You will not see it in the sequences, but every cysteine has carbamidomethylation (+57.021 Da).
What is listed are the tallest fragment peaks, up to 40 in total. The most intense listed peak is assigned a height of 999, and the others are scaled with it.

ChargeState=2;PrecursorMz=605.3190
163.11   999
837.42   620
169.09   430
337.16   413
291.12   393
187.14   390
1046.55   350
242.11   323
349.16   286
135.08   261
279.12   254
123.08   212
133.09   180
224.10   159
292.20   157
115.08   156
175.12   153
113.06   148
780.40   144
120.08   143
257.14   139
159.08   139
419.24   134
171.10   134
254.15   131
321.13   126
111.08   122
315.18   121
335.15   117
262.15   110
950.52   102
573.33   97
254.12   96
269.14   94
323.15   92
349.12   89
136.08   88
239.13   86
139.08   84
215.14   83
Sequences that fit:
  ASTLGFVDLMR (prob. 0.99)
Mods: none
Formula: C53H88N14O16S
Calculated mass: 1208.6223 Da
Explained intensity: 21%
Protein's organism: Synechococcus elongatus
Precursor neutral mass: 1208.623 Da
Order not shown by the fragments: A1-S2, F6-D8, L9-M10
Fragment annotation: 175.12 -> y1; 419.24 -> y3; 780.40 -> y6; 837.42 -> y7; 950.52 -> y8; 159.08 -> b2; 242.11 -> b3-H2O; 120.08 -> F immonium

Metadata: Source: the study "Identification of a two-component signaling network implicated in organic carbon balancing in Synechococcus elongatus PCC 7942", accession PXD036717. Sample from Synechococcus elongatus PCC 7942 = FACHB-805. Experimental condition: strain: PCC 7942; material: cells; genotype: sucrose export strain (CscB-SPS); extract: streptavidin-enriched biotinylated proteins; comparison: RpaA-APEX2 bait versus parent strain without fusion. Digested with trypsin. Spectrometer: Q Exactive. Processing: isotope clusters collapsed and converted to charge 1; other peaks left as measured.